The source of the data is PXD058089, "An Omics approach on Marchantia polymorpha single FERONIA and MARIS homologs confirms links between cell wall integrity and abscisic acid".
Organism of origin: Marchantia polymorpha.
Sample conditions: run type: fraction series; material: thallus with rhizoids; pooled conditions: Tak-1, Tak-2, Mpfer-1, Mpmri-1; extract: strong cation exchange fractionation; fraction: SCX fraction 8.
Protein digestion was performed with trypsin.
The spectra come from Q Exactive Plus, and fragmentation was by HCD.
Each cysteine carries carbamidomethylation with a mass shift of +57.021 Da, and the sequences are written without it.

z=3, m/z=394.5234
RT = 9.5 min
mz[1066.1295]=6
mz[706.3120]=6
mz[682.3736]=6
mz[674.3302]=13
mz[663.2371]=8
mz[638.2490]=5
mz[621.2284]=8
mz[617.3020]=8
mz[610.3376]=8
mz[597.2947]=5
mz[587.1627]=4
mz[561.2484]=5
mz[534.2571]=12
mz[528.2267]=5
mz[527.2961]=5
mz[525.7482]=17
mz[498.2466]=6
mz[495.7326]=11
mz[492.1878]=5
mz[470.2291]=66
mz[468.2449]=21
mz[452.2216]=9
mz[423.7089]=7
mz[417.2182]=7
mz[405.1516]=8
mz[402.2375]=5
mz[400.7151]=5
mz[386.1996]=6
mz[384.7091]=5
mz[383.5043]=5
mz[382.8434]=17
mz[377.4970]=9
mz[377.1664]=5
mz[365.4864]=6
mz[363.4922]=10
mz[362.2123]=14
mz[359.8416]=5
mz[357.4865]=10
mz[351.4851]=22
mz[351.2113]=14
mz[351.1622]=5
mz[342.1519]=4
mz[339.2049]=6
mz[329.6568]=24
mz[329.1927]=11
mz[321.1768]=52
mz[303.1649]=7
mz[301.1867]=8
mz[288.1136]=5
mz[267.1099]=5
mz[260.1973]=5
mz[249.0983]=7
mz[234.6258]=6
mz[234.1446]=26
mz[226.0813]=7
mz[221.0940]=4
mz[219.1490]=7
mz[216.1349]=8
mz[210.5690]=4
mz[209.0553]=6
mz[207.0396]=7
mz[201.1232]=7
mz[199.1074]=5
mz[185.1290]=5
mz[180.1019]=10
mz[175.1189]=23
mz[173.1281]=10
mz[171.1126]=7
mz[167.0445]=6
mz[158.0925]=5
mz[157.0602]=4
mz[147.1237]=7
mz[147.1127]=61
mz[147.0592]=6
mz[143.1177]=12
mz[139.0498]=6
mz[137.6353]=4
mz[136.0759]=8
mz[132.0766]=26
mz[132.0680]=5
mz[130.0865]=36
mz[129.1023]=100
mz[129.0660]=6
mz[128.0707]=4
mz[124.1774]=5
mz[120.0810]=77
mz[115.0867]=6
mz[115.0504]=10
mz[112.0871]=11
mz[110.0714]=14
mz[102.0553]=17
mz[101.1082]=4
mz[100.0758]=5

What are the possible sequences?
NQGREEFSSK
Confidence: high

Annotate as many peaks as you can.
imm(K) = 101.1082 | imm(E) = 102.0553 | imm(R-NH3) = 112.0871 | imm(F) = 120.0810 | y1-H2O = 129.1023 | y1-NH3 = 130.0865 | y1 = 147.1127 | y2-H2O = 216.1349 | b2-NH3 = 226.0813 | y2 = 234.1446 | y4++ = 234.6258 | y3-H2O = 303.1649 | y3 = 321.1768 | y4 = 468.2449 | y8++ = 470.2291 | y9-NH3++ = 525.7482 | y9++ = 534.2571